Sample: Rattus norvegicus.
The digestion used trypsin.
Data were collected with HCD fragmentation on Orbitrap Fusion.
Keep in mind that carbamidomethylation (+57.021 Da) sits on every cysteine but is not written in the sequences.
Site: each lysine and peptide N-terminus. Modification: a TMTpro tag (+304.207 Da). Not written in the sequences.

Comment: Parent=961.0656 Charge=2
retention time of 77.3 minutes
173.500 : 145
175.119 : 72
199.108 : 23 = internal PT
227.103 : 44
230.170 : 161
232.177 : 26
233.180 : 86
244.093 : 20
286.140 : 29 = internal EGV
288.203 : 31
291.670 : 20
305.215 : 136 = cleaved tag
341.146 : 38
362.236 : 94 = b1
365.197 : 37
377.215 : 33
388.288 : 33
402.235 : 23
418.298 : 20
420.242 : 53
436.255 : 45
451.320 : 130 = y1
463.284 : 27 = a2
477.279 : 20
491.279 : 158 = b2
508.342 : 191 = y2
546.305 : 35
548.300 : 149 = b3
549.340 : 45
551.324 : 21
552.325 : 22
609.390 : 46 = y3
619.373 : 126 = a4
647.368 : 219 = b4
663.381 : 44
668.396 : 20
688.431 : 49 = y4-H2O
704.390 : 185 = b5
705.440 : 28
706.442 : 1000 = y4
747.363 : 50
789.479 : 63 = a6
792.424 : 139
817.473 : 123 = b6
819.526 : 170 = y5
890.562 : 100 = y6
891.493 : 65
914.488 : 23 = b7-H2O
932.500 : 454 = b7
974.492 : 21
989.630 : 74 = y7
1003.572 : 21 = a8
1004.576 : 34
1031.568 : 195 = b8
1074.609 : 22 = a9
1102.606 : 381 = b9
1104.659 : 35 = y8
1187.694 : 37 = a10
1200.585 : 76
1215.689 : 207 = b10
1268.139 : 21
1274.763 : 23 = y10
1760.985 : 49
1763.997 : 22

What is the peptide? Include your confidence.
GEGVGIDVALPTGK (near certain)

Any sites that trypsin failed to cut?
No.

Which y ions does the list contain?
y1, y2, y3, y4, y5, y6, y7, y8 and y10.